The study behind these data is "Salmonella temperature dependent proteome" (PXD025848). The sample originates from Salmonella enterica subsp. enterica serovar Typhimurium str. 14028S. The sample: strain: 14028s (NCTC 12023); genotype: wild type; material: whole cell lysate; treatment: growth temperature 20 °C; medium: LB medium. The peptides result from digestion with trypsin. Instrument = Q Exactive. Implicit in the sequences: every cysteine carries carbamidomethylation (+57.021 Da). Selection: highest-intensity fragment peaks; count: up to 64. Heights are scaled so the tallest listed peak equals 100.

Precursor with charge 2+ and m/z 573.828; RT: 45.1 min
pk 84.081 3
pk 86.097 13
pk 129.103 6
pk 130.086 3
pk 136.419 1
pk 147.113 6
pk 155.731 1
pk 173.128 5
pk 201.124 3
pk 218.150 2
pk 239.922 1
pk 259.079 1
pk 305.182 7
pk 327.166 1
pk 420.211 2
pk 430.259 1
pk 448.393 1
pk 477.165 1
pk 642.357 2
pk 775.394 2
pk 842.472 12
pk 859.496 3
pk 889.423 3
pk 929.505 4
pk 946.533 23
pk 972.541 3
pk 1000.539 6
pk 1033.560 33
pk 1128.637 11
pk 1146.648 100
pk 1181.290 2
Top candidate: LSSGLRIN(+0.98)SAK
How sure: 0.99
Chemical formula: C48H87N15O17 | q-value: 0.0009
What each peak is:
mz,ion
1146.648,prec
1033.560,y10
946.533,y9
86.097,imm. L/I
842.472,b8
305.182,y3
147.113,y1
129.103,y1-H2O
1000.539,b10
173.128,a2
929.505,b9
130.086,y1-NH3
972.541,a10
859.496,y8
84.081,imm. K-NH3
201.124,b2
420.211,y4
218.150,y2
430.259,y8²⁺
327.166,b4-H2O